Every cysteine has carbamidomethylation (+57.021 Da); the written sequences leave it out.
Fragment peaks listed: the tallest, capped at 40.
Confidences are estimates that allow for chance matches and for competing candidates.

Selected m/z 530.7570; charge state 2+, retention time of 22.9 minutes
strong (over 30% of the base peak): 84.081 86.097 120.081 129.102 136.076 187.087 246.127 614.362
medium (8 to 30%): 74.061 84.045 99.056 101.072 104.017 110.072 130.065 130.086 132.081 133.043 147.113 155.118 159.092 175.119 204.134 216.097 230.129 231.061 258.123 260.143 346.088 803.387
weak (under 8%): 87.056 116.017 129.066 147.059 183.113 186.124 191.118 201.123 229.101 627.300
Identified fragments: imm(E-H2O) 84.045, imm(K-NH3) 84.081, imm(L/I) 86.097, imm(N) 87.056, y1-H2O 129.102, y1-NH3 130.086, y1 147.113, imm(W) 159.092, a2 230.129, b2 258.123, y8 803.387
What it could be:
  AWGGEDANIK (60%)
Measured neutral mass: 1059.499 Da

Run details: Species of origin: Elysia crispata. The study characterises the protein composition of mucus secreted by the photosynthetic sea slug Elysia crispata. Mucus was collected from laboratory-reared adults as three pooled samples (seven animals each) to assess sampling reproducibility and annotate mucus protein functions. Experimental condition: material: mucus; time: adult. Digestion enzyme: trypsin. Data were collected with HCD fragmentation on Q Exactive.